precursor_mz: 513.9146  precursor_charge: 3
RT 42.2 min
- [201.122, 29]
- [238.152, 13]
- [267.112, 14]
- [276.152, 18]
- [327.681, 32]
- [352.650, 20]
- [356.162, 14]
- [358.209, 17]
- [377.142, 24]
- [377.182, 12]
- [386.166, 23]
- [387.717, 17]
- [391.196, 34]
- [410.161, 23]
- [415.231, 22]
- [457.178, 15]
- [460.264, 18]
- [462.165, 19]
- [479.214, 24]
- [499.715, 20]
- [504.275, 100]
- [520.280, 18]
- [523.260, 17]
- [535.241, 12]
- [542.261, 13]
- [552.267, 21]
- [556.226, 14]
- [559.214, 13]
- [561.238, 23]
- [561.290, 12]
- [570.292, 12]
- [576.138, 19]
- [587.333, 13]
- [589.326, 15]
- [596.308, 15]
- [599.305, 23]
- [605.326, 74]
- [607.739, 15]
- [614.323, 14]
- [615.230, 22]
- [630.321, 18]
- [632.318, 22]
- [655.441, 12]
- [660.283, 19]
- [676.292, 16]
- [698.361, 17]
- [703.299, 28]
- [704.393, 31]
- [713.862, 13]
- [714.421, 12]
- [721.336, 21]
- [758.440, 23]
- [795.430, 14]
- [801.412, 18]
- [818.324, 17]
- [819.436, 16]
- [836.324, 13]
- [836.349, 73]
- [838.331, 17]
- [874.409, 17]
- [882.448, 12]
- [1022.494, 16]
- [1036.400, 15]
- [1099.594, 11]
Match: DKDNFTDVTLSER
Confidence: very likely
Lower-ranked matches: none
Mods: none; Elemental formula: C64H102N18O26; Precursor error: +0.5 ppm; Cleavages seen: 5 of 12; Measured neutral mass: 1538.722 Da; Order not fixed by the main ion series: D1-T6, S11-R13
Explained peaks: 352.650 [b6-NH3²⁺], 391.196 [y3], 410.161 [b7-NH3²⁺], 504.275 [y4], 605.326 [y5], 703.299 [b6-H2O], 704.393 [y6], 801.412 [y7-H2O], 818.324 [b7-H2O], 819.436 [y7], 836.349 [b7]

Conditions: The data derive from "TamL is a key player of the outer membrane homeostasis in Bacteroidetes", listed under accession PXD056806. The sample originates from Flavobacterium johnsoniae. Experimental condition: medium: CYE medium. The digesting enzyme was trypsin. MS instrument: timsTOF Pro.